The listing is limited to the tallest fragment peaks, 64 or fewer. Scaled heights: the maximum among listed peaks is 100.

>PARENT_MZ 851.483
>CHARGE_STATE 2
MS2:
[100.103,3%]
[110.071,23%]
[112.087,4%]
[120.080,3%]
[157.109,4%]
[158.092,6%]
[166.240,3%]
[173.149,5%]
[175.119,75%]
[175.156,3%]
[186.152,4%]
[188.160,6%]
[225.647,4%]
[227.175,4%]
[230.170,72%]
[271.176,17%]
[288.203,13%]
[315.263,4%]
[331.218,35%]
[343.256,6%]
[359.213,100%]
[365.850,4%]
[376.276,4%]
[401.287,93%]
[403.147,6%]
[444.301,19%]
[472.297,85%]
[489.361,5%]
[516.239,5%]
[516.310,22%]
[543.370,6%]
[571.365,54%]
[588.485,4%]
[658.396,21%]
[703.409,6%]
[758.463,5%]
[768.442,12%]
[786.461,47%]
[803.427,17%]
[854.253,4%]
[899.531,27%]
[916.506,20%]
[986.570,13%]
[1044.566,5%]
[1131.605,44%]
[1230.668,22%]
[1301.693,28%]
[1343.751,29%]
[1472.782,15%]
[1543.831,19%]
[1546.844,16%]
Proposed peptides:
1. (+229.16)-ELVSQISAEDLLR (firm, 99%)
Modifications: a TMT 6/10/11-plex tag on the N-terminus | Formula: C71[13C]4H129N18[15N]O25 | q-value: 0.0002 | Protein: Ephrin type-B receptor 4 (EPHB4, P54760) | Location: 937-949 | Species: Homo sapiens | Specificity: one end was not made by the enzyme | Order not fixed by the main ion series: A8-E9
Explained peaks:
imm(R-NH3) 112.087
y(1)-H2O 157.109
y(1)-NH3 158.092
y(1) 175.119
internal-LL 227.175
whole tag 230.170
y(2)-NH3 271.176
y(2) 288.203
a(1) 331.218
b(1) 359.213
y(3) 401.287
internal-SAED 403.147
a(2) 444.301
b(2) 472.297
y(4) 516.310
a(3) 543.370
b(3) 571.365
b(4) 658.396
a(5) 758.463
b(5)-H2O 768.442
b(5) 786.461
y(7) 803.427
b(6) 899.531
y(8) 916.506
b(7) 986.570
y(9) 1044.566
y(10) 1131.605
y(11) 1230.668
y(12) 1343.751

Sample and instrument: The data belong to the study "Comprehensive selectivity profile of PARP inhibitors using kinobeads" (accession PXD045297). Sample: Homo sapiens. Cleavage enzyme: trypsin.